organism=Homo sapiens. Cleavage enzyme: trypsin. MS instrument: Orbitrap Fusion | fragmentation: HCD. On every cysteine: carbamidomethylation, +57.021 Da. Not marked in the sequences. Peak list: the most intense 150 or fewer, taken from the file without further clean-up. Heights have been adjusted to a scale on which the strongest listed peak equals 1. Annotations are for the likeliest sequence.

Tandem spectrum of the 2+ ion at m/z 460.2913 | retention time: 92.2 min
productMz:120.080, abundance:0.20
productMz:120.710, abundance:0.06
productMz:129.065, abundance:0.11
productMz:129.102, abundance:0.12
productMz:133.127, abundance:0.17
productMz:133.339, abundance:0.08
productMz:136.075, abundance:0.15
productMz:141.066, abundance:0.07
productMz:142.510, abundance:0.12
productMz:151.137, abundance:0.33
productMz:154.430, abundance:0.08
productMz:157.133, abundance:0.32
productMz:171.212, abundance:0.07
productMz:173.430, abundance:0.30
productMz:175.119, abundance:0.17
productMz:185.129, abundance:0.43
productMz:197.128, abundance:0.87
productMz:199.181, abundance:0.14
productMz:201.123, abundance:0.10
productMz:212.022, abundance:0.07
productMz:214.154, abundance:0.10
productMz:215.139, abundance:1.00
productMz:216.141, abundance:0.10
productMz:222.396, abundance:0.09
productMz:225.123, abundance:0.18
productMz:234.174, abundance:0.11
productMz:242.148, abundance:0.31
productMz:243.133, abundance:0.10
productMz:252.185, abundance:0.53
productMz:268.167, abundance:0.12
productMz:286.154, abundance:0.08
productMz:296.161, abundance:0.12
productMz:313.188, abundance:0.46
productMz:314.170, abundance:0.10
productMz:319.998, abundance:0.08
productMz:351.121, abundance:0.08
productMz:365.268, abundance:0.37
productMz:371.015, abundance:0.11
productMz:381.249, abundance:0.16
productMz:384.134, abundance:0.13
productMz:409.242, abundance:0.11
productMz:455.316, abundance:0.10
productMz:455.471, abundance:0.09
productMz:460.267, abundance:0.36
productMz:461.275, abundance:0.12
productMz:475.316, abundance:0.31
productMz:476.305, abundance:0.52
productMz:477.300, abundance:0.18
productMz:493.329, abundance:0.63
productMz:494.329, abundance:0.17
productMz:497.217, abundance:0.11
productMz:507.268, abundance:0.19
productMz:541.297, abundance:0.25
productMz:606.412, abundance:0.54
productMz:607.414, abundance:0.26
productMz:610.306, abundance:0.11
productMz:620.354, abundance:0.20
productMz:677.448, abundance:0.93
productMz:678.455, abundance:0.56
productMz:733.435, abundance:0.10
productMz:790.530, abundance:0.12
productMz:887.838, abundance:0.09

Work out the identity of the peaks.
133.127 y1-H2O
151.137 y1
157.133 internal LA-CO
185.129 internal LA
214.154 internal LQ-CO
215.139 a2
216.141 a2+i
225.123 b2-H2O
234.174 y2-H2O
242.148 internal LQ
243.133 b2
252.185 y2
296.161 b3-H2O
313.188 internal ALQ
314.170 b3
365.268 y3
409.242 b4-H2O
475.316 y4-H2O
476.305 y4-NH3
493.329 y4
494.329 y4+i
606.412 y5
607.414 y5+i
677.448 y6
678.455 y6+i
790.530 y7

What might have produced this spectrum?
#1 ELALQITK(+4) (99%)

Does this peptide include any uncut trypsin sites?
No site was missed.

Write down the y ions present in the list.
y1, y2, y3, y4, y5, y6 and y7.

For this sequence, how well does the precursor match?
From the calculated m/z, 460.2917, an error of -0.8 ppm follows.